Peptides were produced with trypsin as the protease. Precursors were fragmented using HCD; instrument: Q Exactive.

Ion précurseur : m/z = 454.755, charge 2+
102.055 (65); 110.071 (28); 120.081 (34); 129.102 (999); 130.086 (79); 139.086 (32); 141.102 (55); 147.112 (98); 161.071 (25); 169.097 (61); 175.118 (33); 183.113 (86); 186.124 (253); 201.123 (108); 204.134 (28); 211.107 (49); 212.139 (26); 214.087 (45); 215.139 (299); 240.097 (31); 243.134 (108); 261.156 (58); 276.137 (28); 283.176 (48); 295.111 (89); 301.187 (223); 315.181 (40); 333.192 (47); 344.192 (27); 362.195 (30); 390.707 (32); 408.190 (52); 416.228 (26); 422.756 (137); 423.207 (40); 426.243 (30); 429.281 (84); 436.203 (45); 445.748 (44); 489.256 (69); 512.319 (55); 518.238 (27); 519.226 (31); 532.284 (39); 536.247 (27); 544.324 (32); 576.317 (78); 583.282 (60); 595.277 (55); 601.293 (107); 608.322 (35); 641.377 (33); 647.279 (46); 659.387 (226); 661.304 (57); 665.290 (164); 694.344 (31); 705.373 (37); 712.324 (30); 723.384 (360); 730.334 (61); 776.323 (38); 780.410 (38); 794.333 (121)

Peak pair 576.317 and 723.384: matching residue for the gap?
The step is 147.067; phenylalanine (F) has residue mass 147.068 and matches it.

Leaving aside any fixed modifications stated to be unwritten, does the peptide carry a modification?
Yes. Present: oxidation on M4.

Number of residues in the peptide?
8 residues.

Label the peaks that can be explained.
147.112 is y1 +K, 204.134 is y2 +G, 301.187 is y3 +P, 429.281 is y4 +K, 576.317 is y5 +M[Oxidation], 723.384 is y6 +F, 362.195 is y6²⁺, 426.243 is y7²⁺ +K, 186.124 is b2 +GK, 333.192 is b3 +F, 608.322 is b5 +M[Oxidation]K, 705.373 is b6 +P, 129.102 is y1-H2O, 130.086 is y1-NH3, 283.176 is y3-H2O, 512.319 is y5-CH4SO, 659.387 is y6-CH4SO, 169.097 is b2-NH3, 315.181 is b3-H2O, 416.228 is b4-CH4SO, 544.324 is b5-CH4SO, 641.377 is b6-CH4SO, 422.756 is p-CH4SO²⁺, 445.748 is p-H2O²⁺, 423.207 is internal-KFM[Oxidation], 120.081 is immonium F

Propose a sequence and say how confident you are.
1. GKFM[Oxidation]KPGK | 99%
Probably mixed in: LEEQM[Oxidation]NK (2+), giving 243.134 is b2, 261.156 is y2, 408.190 is y3, 536.247 is y4, 665.290 is y5, 794.333 is y6